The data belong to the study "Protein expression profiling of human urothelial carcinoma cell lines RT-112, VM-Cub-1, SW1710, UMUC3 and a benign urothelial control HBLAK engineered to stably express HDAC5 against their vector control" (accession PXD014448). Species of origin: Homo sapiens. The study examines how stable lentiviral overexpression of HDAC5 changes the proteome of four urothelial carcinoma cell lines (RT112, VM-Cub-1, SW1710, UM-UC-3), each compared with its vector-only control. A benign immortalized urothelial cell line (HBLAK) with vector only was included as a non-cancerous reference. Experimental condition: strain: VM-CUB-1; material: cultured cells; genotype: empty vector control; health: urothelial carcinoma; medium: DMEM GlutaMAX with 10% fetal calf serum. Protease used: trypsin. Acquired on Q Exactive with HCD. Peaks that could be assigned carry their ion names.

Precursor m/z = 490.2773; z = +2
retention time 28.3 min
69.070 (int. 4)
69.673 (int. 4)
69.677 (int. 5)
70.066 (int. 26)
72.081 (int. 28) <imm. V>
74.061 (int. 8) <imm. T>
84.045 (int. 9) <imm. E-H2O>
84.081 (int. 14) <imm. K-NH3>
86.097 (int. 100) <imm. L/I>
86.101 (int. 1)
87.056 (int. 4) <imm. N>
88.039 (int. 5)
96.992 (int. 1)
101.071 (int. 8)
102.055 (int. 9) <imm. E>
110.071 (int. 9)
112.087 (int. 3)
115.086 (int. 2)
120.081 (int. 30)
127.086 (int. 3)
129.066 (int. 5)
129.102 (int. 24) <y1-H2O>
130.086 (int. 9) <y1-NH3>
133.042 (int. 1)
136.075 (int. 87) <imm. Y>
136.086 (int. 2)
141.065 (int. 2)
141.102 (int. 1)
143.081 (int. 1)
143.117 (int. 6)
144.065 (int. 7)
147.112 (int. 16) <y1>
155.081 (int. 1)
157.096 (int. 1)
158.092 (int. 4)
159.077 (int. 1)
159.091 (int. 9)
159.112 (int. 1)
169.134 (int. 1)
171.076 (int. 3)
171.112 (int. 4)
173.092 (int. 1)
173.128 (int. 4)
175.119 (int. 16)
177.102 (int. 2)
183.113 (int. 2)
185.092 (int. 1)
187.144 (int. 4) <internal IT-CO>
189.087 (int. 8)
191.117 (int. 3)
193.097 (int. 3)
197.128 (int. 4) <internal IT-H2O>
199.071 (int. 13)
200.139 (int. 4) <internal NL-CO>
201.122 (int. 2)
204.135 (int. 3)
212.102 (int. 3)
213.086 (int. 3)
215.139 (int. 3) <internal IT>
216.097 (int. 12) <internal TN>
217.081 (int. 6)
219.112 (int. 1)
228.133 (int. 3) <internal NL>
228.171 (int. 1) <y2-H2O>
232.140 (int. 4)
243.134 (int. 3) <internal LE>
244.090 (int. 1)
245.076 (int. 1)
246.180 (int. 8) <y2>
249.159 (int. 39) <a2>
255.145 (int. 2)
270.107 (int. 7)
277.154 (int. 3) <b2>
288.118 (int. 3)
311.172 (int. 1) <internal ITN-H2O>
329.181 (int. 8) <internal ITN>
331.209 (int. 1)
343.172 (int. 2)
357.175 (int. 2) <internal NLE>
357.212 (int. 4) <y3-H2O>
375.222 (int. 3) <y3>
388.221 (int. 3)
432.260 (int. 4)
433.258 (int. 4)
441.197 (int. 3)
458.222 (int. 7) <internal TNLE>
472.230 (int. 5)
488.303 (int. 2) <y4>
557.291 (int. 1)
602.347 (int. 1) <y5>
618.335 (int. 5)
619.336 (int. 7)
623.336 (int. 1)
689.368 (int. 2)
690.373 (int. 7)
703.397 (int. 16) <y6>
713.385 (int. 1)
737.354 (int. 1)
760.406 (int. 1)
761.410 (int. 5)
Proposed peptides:
#1 YITNLEVK - fairly confident, 95%
Error: +1.5 ppm
Matched intensity: 60%
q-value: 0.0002
Stretches of unproven order: Y1-I2
Likely interfering peptide: DTAAWTVGR (2+), giving 175.119 -> y1, 217.081 -> b2, 232.140 -> y2, 288.118 -> b3, 331.209 -> y3, 618.335 -> y5, 689.368 -> y6, 760.406 -> y7